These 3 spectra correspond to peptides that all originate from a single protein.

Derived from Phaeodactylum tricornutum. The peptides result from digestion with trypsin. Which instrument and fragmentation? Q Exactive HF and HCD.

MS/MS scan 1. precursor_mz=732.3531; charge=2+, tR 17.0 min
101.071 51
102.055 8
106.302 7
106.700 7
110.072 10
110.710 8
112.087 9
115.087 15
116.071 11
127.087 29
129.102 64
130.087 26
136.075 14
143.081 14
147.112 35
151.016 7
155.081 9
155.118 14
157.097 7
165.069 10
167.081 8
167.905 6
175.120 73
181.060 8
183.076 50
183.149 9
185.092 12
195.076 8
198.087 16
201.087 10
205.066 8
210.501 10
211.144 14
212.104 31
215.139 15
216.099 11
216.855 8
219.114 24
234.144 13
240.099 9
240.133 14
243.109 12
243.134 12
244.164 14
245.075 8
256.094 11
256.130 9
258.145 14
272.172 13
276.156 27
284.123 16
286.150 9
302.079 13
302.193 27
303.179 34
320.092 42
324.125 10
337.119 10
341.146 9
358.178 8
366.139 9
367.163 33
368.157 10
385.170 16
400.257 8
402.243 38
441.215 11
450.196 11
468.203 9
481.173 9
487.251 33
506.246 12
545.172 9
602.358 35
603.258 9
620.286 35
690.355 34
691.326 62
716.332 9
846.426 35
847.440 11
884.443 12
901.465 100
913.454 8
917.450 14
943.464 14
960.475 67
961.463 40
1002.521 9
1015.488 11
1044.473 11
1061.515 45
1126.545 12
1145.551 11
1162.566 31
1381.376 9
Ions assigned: 175.120 [y1 +R], 303.179 [y2 +Q], 402.243 [y3 +V], 602.358 [y5 +TV], 846.426 [y7 +DE], 960.475 [y8 +N], 1061.515 [y9 +T], 1162.566 [y10 +T], 201.087 [b2 +[Acetyl]-TG], 286.150 [y2-NH3], 943.464 [y8-NH3], 1145.551 [y10-NH3], 183.076 [b2-H2O], 284.123 [b3-H2O], 385.170 [b4-H2O], 116.071 [a1], 101.071 [Imm-Q], 102.055 [Imm-E], 112.087 [Imm-R-NH3]
Top candidate: [Acetyl]-TGTTTNDETVVQR
Certainty: very high, 99%

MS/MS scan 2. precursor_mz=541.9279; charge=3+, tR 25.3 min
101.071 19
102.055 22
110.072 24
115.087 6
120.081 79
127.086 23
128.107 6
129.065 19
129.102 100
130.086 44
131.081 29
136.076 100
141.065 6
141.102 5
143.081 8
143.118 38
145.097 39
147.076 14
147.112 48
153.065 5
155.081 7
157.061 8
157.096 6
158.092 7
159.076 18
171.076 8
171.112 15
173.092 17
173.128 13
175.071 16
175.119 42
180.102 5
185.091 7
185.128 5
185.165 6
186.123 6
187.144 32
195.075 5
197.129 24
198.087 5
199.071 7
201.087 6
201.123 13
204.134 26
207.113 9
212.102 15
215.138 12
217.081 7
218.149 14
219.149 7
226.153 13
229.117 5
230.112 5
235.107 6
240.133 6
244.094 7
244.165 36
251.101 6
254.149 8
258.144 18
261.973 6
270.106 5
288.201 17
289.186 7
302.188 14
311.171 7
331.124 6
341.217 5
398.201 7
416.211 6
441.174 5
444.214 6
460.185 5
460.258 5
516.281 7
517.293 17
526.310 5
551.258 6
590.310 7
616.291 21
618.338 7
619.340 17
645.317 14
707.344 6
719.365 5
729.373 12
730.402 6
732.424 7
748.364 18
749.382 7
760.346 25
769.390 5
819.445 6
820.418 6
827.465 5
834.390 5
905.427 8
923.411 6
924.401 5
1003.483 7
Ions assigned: 147.112 [y1 +K], 218.149 [y2 +A], 289.186 [y3 +A], 145.097 [y3++], 517.293 [y5 +VE], 748.364 [y7 +AC[Carbamidomethyl]], 416.211 [b4], 616.291 [b6 +AE], 729.373 [b7 +L], 129.102 [y1-H2O], 130.086 [y1-NH3], 201.123 [y2-NH3], 398.201 [b4-H2O], 102.055 [Imm-E]
Top candidate: KATDAELM[Oxidation]AC[Carbamidomethyl]VEAAK
Certainty: very high, 99%

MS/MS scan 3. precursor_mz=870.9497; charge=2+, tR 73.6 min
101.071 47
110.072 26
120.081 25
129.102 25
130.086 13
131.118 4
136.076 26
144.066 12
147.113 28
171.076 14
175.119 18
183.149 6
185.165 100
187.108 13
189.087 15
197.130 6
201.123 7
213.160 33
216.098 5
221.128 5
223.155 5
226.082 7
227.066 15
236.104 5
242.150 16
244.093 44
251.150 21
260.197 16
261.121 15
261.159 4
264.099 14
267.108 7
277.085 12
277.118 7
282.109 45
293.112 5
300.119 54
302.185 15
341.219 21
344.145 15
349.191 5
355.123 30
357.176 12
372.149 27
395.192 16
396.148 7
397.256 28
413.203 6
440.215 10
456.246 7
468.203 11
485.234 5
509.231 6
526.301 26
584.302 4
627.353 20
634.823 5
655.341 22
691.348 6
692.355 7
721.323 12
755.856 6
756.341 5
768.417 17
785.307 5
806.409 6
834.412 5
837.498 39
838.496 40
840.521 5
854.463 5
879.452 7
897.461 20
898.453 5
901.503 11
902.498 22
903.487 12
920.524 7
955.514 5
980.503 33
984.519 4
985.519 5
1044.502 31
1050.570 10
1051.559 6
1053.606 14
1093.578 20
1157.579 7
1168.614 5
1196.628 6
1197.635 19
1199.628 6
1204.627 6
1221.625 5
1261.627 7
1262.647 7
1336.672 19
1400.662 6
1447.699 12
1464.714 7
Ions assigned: 147.113 [y1 +K], 260.197 [y2 +I], 397.256 [y3 +H], 526.301 [y4 +E], 655.341 [y5 +E], 768.417 [y6 +L], 897.461 [y7 +E], 1044.502 [y8 +M[Oxidation]], 1157.579 [y9 +I], 1400.662 [y11 +DQ], 213.160 [b2 +VI], 341.219 [b3 +Q], 456.246 [b4 +D], 584.302 [b5 +Q], 129.102 [y1-H2O], 130.086 [y1-NH3], 879.452 [y7-H2O], 980.503 [y8-CH4SO], 634.823 [y10-NH3++], 1336.672 [y11-CH4SO], 755.856 [y12-H2O++], 185.165 [a2], 357.176 [int IQD], 372.149 [int QDQ], 396.148 [int EEH], 485.234 [int IQDQ], 101.071 [Imm-Q], 110.072 [Imm-H]
Top candidate: VIQDQIM[Oxidation]ELEEHIK
Certainty: very high, 99%

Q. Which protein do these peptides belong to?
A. Uncharacterized protein (PTTT1_LOCUS3640, A0A8J9X0G5).

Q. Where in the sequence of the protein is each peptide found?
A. TGTTTNDETVVQR (2-14), KATDAELMACVEAAK (64-78), VIQDQIMELEEHIK (83-96).

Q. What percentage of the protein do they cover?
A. 26% (42 of 162 residues).